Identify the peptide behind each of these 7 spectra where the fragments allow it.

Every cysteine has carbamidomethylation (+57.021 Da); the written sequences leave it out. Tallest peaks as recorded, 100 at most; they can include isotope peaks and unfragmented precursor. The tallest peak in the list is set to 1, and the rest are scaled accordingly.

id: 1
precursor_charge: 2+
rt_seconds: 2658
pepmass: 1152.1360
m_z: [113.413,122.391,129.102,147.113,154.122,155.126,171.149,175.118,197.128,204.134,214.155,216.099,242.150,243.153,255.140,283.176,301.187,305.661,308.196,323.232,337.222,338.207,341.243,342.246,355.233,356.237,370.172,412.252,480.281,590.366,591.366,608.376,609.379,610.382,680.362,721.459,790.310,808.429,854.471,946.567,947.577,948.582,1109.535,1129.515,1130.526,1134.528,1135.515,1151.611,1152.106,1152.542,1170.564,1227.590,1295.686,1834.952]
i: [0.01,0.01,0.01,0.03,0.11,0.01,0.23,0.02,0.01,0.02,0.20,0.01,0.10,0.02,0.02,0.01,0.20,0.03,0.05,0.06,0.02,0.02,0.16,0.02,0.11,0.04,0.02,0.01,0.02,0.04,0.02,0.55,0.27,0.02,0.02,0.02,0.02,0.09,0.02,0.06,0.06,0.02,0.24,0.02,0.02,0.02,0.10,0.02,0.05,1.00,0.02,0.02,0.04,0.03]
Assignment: QILLGPNTGLSGGM(+15.99)PGALPPLPGK with an M+2 precursor [favoured] or QILLGPN(+0.98)TGLSGGM(+15.99)PGALPPLPGK with an M+1 precursor [outside chance]
Deamidation and a 13C precursor both add about 1 Da.
Fragment assignments (best match):
m/z 147.113: y1
m/z 204.134: y2
m/z 301.187: y3
m/z 608.376: y6
m/z 721.459: y7
m/z 946.567: y10
m/z 242.150: b2
m/z 355.233: b3
m/z 129.102: y1-H2O
m/z 283.176: y3-H2O
m/z 337.222: b3-H2O
m/z 338.207: b3-NH3
m/z 214.155: a2
m/z 216.099: internal-NT
m/z 308.196: internal-LPP
m/z 370.172: internal-GPNT
m/z 243.153: b2 iso1
m/z 356.237: b3 iso1
m/z 609.379: y6 iso1
m/z 610.382: y6 iso2
m/z 947.577: y10 iso1
m/z 948.582: y10 iso2

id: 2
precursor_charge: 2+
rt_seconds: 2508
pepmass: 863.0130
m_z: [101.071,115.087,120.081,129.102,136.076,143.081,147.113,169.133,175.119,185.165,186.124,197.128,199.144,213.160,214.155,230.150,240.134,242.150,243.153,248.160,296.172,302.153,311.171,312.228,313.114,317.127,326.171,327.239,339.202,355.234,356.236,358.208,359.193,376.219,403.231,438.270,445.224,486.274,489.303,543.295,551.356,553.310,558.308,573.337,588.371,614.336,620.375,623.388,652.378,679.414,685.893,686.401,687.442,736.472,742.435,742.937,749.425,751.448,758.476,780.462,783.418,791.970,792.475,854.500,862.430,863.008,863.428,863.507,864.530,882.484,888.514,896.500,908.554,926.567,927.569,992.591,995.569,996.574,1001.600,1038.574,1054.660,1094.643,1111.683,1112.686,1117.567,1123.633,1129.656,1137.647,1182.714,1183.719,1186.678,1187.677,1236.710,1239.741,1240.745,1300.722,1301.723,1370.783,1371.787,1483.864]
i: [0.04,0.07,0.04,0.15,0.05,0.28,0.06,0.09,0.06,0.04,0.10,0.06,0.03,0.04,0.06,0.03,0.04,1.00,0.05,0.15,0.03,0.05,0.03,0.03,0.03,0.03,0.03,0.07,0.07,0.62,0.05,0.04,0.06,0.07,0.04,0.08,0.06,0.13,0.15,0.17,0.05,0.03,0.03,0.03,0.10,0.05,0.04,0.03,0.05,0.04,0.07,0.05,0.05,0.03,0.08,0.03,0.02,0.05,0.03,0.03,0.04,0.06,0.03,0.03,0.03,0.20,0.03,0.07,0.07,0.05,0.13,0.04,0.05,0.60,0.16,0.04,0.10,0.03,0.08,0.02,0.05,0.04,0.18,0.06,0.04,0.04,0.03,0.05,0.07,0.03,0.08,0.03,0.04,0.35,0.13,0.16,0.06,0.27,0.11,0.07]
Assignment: (+43.01)-VVIMGAGKPAAVVLQTK [probable]
Fragment assignments:
m/z 147.113: y1
m/z 248.160: y2
m/z 376.219: y3
m/z 489.303: y4
m/z 588.371: y5
m/z 687.442: y6
m/z 758.476: y7
m/z 926.567: y9
m/z 1054.660: y10
m/z 1111.683: y11
m/z 1182.714: y12
m/z 1239.741: y13
m/z 620.375: y13^2+
m/z 1370.783: y14
m/z 685.893: y14^2+
m/z 1483.864: y15
m/z 742.435: y15^2+
m/z 791.970: y16^2+
m/z 143.081: b1
m/z 242.150: b2
m/z 355.234: b3
m/z 486.274: b4
m/z 543.295: b5
m/z 614.336: b6
m/z 896.500: b9
m/z 1038.574: b11
m/z 1137.647: b12
m/z 1236.710: b13
m/z 129.102: y1-H2O
m/z 230.150: y2-H2O
m/z 358.208: y3-H2O
m/z 359.193: y3-NH3
m/z 908.554: y9-H2O
m/z 115.087: a1
m/z 214.155: a2
m/z 327.239: a3
m/z 854.500: parent-NH3^2+
m/z 863.008: parent^2+
m/z 185.165: internal-VI-CO
m/z 186.124: internal-GK
m/z 199.144: internal-VV
m/z 213.160: internal-VI
m/z 240.134: internal-PAA
m/z 302.153: internal-IMG
m/z 312.228: internal-VVL
m/z 317.127: internal-MGAG
m/z 339.202: internal-PAAV
m/z 438.270: internal-PAAVV
m/z 551.356: internal-PAAVVL
m/z 101.071: Imm-Q
m/z 243.153: b2 iso1
m/z 356.236: b3 iso1
m/z 742.937: y15^2+ iso1
m/z 792.475: y16^2+ iso1
m/z 863.507: parent^2+ iso1
m/z 927.569: y9 iso1
m/z 1112.686: y11 iso1
m/z 1183.719: y12 iso1
m/z 1240.745: y13 iso1
m/z 1371.787: y14 iso1

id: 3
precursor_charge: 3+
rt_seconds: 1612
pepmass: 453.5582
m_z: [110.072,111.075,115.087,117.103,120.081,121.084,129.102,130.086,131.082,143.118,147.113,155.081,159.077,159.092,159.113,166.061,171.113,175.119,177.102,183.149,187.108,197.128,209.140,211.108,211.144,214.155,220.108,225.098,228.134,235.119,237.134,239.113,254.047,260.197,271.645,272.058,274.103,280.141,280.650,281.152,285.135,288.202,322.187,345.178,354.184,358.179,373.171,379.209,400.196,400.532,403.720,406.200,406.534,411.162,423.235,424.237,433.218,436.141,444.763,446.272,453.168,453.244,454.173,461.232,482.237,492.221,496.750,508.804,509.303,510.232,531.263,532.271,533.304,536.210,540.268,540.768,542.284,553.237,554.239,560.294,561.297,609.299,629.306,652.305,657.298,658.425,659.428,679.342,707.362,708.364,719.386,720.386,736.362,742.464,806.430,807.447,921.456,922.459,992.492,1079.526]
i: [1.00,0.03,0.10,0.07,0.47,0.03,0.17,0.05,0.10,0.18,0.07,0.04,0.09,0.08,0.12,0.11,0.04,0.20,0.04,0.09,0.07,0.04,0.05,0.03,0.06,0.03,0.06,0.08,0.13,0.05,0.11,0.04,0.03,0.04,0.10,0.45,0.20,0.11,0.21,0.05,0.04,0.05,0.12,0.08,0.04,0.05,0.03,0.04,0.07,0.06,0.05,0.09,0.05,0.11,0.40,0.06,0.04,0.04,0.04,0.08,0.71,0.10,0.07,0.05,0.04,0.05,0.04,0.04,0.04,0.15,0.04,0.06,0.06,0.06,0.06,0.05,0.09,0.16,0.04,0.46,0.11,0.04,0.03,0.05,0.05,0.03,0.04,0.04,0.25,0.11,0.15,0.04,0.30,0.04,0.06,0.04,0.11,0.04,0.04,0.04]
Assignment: (+43.01)-VHSADVFHTFR [probable]
Fragment assignments:
m/z 175.119: y1
m/z 322.187: y2
m/z 423.235: y3
m/z 560.294: y4
m/z 280.650: y4^2+
m/z 707.362: y5
m/z 354.184: y5^2+
m/z 806.430: y6
m/z 403.720: y6^2+
m/z 921.456: y7
m/z 461.232: y7^2+
m/z 992.492: y8
m/z 496.750: y8^2+
m/z 1079.526: y9
m/z 540.268: y9^2+
m/z 406.200: y10^3+
m/z 280.141: b2
m/z 553.237: b5
m/z 652.305: b6
m/z 542.284: y4-H2O
m/z 271.645: y4-H2O^2+
m/z 345.178: y5-H2O^2+
m/z 531.263: y9-H2O^2+
m/z 115.087: a1
m/z 131.082: internal-SA-CO
m/z 159.077: internal-SA
m/z 225.098: internal-HS
m/z 239.113: internal-HT
m/z 274.103: internal-SAD
m/z 285.135: internal-FH
m/z 373.171: internal-SADV
m/z 411.162: internal-HSAD
m/z 110.072: Imm-H
m/z 120.081: Imm-F
m/z 111.075: Imm-H iso1
m/z 121.084: Imm-F iso1
m/z 281.152: y4^2+ iso1
m/z 406.534: y10^3+ iso1
m/z 424.237: y3 iso1
m/z 540.768: y9^2+ iso1
m/z 554.239: b5 iso1
m/z 561.297: y4 iso1
m/z 708.364: y5 iso1
m/z 922.459: y7 iso1

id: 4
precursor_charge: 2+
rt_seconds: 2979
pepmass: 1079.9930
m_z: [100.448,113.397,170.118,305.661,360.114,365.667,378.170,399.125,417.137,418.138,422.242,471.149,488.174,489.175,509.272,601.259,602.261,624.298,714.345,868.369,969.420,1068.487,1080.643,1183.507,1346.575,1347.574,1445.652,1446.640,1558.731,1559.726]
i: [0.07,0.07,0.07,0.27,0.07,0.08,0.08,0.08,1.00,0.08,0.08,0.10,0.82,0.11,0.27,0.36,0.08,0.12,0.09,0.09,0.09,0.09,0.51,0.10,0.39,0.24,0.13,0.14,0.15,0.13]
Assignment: (+43.01)-DSNGAILVYDVTDEDSFQK [probable]
Fragment assignments:
m/z 422.242: y3
m/z 509.272: y4
m/z 624.298: y5
m/z 868.369: y7
m/z 969.420: y8
m/z 1068.487: y9
m/z 1183.507: y10
m/z 1346.575: y11
m/z 1445.652: y12
m/z 1558.731: y13
m/z 360.114: b3
m/z 417.137: b4
m/z 488.174: b5
m/z 601.259: b6
m/z 714.345: b7
m/z 399.125: b4-H2O
m/z 471.149: b5-NH3
m/z 418.138: b4 iso1
m/z 489.175: b5 iso1
m/z 602.261: b6 iso1
m/z 1347.574: y11 iso1
m/z 1559.726: y13 iso1

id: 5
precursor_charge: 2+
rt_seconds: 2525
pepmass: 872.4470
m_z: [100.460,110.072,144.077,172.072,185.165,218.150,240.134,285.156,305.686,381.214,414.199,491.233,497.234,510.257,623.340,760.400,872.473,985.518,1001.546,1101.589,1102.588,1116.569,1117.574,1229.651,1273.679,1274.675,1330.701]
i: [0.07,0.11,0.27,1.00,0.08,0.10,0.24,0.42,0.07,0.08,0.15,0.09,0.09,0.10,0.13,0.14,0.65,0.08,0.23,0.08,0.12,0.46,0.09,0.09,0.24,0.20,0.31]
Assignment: (+43.01)-QLETIDQLHLEYAK [probable]
Fragment assignments:
m/z 218.150: y2
m/z 381.214: y3
m/z 510.257: y4
m/z 623.340: y5
m/z 760.400: y6
m/z 1001.546: y8
m/z 1116.569: y9
m/z 1229.651: y10
m/z 1330.701: y11
m/z 172.072: b1
m/z 285.156: b2
m/z 414.199: b3
m/z 497.234: b4-H2O
m/z 144.077: a1
m/z 110.072: Imm-H
m/z 1117.574: y9 iso1

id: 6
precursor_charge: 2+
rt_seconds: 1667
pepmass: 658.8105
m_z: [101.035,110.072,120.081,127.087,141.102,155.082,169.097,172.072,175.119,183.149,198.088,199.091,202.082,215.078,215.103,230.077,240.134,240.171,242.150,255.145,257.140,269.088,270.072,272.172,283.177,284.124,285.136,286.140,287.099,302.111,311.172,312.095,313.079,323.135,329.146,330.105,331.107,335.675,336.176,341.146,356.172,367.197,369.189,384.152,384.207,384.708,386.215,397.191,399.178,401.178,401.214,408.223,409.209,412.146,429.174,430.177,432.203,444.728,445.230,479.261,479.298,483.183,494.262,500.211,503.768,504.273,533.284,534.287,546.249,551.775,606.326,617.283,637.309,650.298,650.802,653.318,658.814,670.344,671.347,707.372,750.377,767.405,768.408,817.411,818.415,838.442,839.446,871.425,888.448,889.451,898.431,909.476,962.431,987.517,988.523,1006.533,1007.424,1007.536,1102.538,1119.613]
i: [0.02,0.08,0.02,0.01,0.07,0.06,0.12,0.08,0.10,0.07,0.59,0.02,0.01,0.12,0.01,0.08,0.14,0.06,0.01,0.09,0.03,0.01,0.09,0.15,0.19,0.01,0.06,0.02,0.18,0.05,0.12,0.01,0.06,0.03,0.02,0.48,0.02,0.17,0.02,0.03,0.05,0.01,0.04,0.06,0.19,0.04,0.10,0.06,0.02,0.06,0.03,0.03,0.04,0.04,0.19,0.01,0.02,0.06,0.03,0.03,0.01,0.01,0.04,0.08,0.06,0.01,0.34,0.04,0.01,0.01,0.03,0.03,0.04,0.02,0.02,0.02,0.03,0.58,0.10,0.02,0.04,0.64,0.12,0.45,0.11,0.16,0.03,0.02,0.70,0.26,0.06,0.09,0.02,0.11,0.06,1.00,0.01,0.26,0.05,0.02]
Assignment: (+43.01)-GNDVAFHFNPR [favoured]
Fragment assignments:
m/z 175.119: y1
m/z 272.172: y2
m/z 386.215: y3
m/z 533.284: y4
m/z 670.344: y5
m/z 335.675: y5^2+
m/z 817.411: y6
m/z 409.209: y6^2+
m/z 888.448: y7
m/z 444.728: y7^2+
m/z 987.517: y8
m/z 494.262: y8^2+
m/z 1102.538: y9
m/z 551.775: y9^2+
m/z 101.035: b1
m/z 215.078: b2
m/z 330.105: b3
m/z 429.174: b4
m/z 500.211: b5
m/z 255.145: y2-NH3
m/z 369.189: y3-NH3
m/z 653.318: y5-NH3
m/z 871.425: y7-NH3
m/z 312.095: b3-H2O
m/z 313.079: b3-NH3
m/z 412.146: b4-NH3
m/z 483.183: b5-NH3
m/z 302.111: a3
m/z 401.178: a4
m/z 650.298: parent-NH3^2+
m/z 658.814: parent^2+
m/z 202.082: internal-ND-CO
m/z 215.103: internal-DV
m/z 230.077: internal-ND
m/z 257.140: internal-FH-CO
m/z 285.136: internal-FH
m/z 286.140: internal-DVA
m/z 329.146: internal-NDV
m/z 356.172: internal-AFH
m/z 399.178: internal-HFN
m/z 432.203: internal-FHF
m/z 546.249: internal-FHFN
m/z 110.072: Imm-H
m/z 120.081: Imm-F
m/z 331.107: b3 iso1
m/z 336.176: y5^2+ iso1
m/z 430.177: b4 iso1
m/z 445.230: y7^2+ iso1
m/z 534.287: y4 iso1
m/z 650.802: parent-NH3^2+ iso1
m/z 671.347: y5 iso1
m/z 818.415: y6 iso1
m/z 889.451: y7 iso1
m/z 988.523: y8 iso1

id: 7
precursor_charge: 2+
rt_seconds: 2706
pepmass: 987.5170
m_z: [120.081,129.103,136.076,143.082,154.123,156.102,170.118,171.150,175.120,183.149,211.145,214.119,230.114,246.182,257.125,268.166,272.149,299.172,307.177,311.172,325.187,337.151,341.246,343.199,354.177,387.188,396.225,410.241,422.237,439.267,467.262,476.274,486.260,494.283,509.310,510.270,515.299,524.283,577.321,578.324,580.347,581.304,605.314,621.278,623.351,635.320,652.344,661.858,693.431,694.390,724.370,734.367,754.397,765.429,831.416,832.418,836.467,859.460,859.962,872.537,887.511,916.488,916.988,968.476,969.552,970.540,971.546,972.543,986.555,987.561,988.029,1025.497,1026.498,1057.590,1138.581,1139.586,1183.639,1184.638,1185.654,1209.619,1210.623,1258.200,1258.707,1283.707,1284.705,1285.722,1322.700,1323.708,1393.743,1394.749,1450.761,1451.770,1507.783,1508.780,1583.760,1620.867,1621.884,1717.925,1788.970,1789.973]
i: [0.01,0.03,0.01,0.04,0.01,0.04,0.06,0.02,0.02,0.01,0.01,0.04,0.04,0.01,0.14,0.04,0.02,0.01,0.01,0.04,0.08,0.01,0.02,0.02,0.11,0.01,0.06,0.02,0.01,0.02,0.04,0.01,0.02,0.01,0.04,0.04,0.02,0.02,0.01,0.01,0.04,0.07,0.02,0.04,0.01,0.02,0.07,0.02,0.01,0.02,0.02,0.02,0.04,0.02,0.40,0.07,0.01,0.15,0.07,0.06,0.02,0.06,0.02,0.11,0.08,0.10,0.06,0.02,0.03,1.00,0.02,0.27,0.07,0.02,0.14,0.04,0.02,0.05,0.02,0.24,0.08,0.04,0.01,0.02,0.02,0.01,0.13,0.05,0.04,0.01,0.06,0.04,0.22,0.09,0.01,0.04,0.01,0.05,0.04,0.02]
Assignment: (+43.01)-VNPLGGAIALGHPLGCTGAR [favoured]
Fragment assignments:
m/z 175.120: y1
m/z 621.278: y6
m/z 734.367: y7
m/z 831.416: y8
m/z 968.476: y9
m/z 1025.497: y10
m/z 1138.581: y11
m/z 1209.619: y12
m/z 605.314: y12^2+
m/z 1322.700: y13
m/z 661.858: y13^2+
m/z 1393.743: y14
m/z 1450.761: y15
m/z 1507.783: y16
m/z 754.397: y16^2+
m/z 1620.867: y17
m/z 1717.925: y18
m/z 859.460: y18^2+
m/z 916.488: y19^2+
m/z 143.082: b1
m/z 257.125: b2
m/z 354.177: b3
m/z 467.262: b4
m/z 524.283: b5
m/z 581.304: b6
m/z 652.344: b7
m/z 765.429: b8
m/z 836.467: b9
m/z 337.151: b3-NH3
m/z 635.320: b7-NH3
m/z 439.267: a4
m/z 183.149: internal-PL-CO
m/z 211.145: internal-PL
m/z 230.114: internal-TGA
m/z 268.166: internal-PLG
m/z 299.172: internal-LGGA
m/z 325.187: internal-NPL
m/z 396.225: internal-PLGGA
m/z 509.310: internal-PLGGAI
m/z 832.418: y8 iso1
m/z 859.962: y18^2+ iso1
m/z 916.988: y19^2+ iso1
m/z 1026.498: y10 iso1
m/z 1139.586: y11 iso1
m/z 1210.623: y12 iso1
m/z 1323.708: y13 iso1
m/z 1394.749: y14 iso1
m/z 1451.770: y15 iso1
m/z 1508.780: y16 iso1
m/z 1621.884: y17 iso1

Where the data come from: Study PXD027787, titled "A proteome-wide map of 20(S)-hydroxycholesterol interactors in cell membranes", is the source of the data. The origin of the sample is Mus musculus. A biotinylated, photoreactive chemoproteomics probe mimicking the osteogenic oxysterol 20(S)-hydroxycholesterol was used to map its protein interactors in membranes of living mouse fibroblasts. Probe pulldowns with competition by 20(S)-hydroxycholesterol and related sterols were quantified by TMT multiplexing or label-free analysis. Recorded for this sample: strain: NIH3T3; material: cell lysate; extract: biotinylated 20(S)-hydroxycholesterol probe pulldown. Peptides were produced with trypsin as the protease. Dissociation method: HCD.